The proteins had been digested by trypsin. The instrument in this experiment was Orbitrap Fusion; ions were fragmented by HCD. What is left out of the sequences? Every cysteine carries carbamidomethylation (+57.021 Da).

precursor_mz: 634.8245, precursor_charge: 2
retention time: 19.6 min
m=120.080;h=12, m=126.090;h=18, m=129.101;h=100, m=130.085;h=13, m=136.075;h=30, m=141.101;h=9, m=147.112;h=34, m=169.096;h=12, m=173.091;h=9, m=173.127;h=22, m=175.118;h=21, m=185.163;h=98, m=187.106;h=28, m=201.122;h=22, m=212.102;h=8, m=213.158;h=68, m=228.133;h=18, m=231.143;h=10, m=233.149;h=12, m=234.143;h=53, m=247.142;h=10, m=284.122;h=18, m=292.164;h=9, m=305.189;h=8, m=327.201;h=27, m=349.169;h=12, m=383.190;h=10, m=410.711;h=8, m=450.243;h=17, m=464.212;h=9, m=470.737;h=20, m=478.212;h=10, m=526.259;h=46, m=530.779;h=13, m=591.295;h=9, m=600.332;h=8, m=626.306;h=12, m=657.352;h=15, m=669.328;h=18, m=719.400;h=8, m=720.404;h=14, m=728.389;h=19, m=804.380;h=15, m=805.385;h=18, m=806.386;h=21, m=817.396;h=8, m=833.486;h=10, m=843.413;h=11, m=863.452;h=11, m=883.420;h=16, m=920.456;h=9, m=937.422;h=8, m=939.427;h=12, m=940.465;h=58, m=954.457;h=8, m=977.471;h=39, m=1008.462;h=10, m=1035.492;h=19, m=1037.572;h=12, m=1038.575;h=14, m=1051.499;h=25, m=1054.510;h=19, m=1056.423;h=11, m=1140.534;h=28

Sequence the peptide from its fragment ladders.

A neutral mass of 1267.634 Da follows from the precursor at m/z 634.8245 with charge 2+.

y ladder, read from the C-terminal end, beginning with water plus a proton (19.018):
y1 147.112: +128.094 = K
y2 234.143: +87.031 = S
y3 349.169: +115.026 = D
y4 478.212: +129.043 = E
y5 591.295: +113.083 = L/I
y ion 977.471: +386.176 = an open gap
y ion 1140.534: +163.063 = Y
Last y ion to whole peptide (MH+): 128.11 = K

b ladder, starting at 1.007 for a proton, read from the N-terminus:
b2 292.164: +291.157 = a gap that could be K + Y
b4 464.212: +172.048 = a gap that could be D + G
b ion 1035.492: +571.280 = an open gap
Mass difference, last b ion to MH+ minus H2O: 215.14 = a gap that could be K + S

The complement of y 591.295 lies 214.14 from b 464.212: a gap that could be L/I + T

That gives KY{172.048}{214.14}LEDSK; these steps do not settle the rest. Mass does not tell L from I, so L stands for either.

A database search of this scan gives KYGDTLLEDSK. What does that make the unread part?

GD weighs 172.048, for the gap of 172.048.
TL weighs 214.132, for the gap of 214.14.
The whole peptide comes to 1267.630 Da, against 1267.634 measured.

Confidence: near certain, 99%
Peak identities: [(147.112, "y1 +K"), (234.143, "y2 +S"), (349.169, "y3 +D"), (478.212, "y4 +E"), (591.295, "y5 +L"), (977.471, "y9"), (1140.534, "y10 +Y"), (292.164, "b2 +KY"), (464.212, "b4 +GD"), (1035.492, "b9"), (129.101, "y1-H2O"), (130.085, "y1-NH3"), (626.306, "precursor-NH3(2+)"), (136.075, "imm Y")]